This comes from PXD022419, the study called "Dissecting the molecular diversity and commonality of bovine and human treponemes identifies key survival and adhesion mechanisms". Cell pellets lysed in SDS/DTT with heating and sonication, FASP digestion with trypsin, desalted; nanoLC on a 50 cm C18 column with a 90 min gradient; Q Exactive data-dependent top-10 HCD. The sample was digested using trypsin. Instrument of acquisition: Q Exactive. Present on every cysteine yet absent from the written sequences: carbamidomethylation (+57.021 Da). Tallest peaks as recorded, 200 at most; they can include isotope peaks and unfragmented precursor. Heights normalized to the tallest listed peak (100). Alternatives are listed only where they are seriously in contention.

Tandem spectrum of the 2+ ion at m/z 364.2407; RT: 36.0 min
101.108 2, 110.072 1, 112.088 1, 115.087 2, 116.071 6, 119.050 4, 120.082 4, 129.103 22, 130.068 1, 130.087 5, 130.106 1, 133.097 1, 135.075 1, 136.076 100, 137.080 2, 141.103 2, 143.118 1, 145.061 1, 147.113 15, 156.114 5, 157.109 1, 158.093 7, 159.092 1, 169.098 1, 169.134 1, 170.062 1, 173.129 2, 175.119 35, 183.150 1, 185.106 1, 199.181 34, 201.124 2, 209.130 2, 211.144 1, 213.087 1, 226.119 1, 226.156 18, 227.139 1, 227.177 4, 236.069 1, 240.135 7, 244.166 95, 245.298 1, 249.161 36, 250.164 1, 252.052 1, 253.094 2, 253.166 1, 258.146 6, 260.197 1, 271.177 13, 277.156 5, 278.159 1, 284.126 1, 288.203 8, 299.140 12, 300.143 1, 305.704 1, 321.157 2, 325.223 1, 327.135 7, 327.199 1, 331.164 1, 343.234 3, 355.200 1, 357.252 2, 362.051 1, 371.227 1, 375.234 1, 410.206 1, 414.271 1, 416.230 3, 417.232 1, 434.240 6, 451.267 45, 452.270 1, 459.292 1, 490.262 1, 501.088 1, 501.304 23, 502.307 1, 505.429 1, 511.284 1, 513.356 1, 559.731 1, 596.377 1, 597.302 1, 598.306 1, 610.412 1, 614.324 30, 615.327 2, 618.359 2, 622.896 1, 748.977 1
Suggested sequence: LLSGLPK
Reliability: secure, 99%
Mods: none
Calculated mass: 726.4640 Da
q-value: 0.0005
Protein match: PTS fructose transporter subunit IIC (fruA, A0A0B7GV04)
Residues: 417-423
Neutral mass: 726.467 Da
Residues the ladder does not order: none
Assignments:
m/z 101.108: immonium K
m/z 129.103: y1-18
m/z 130.087: y1-17
m/z 130.106: y1-18 isotope
m/z 147.113: y1
m/z 199.181: a2
m/z 226.156: y2-18
m/z 227.139: y2-17
m/z 227.177: b2
m/z 240.135: int. LSG-18
m/z 244.166: y2
m/z 258.146: int. LSG
m/z 343.234: a4
m/z 355.200: int. SGLP
m/z 357.252: y3
m/z 371.227: b4
m/z 414.271: y4
m/z 501.304: y5
m/z 502.307: y5 isotope
m/z 596.377: y6-18